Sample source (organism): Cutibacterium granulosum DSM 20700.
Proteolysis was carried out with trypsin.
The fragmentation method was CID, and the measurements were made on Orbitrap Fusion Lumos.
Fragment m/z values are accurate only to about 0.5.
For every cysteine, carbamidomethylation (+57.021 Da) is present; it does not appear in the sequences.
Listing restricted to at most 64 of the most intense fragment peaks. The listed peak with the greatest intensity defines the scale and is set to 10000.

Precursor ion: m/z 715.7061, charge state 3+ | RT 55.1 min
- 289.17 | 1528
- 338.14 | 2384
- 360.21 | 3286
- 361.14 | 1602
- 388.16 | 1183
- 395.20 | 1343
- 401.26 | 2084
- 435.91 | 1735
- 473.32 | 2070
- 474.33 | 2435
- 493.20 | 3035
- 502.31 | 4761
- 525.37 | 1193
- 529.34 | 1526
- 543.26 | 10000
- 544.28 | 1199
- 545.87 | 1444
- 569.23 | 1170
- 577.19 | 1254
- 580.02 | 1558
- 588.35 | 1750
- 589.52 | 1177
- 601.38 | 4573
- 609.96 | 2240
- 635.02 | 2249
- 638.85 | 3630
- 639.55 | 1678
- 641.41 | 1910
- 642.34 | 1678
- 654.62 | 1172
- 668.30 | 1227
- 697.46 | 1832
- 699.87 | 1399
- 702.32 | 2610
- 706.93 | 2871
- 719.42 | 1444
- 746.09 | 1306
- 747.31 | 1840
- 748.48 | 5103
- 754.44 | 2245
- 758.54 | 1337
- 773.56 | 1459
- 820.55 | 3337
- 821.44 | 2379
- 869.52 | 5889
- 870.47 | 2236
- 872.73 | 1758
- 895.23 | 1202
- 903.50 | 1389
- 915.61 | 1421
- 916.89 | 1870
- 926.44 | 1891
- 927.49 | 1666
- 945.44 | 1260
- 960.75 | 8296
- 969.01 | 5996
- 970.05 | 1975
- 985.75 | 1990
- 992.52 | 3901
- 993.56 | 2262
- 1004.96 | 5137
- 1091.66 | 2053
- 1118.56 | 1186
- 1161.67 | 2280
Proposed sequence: HAFATILDGKVDEFVTPER
How sure: 99%
Error: +2.9 ppm | Cleavages seen: 13 of 18 | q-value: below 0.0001 | Species: Cutibacterium granulosum | Precursor neutral mass: 2144.096 Da
Fragment annotation: {"401.26": "y3", "502.31": "y4", "601.38": "y5", "635.02": "b12(2+)", "638.85": "y11(2+)", "641.41": "b6", "748.48": "y6", "754.44": "b7", "869.52": "b8", "870.47": "b8 M+1", "926.44": "b9", "969.01": "y17(2+)", "992.52": "y8", "993.56": "y8 M+1", "1004.96": "y18(2+)", "1091.66": "y9"}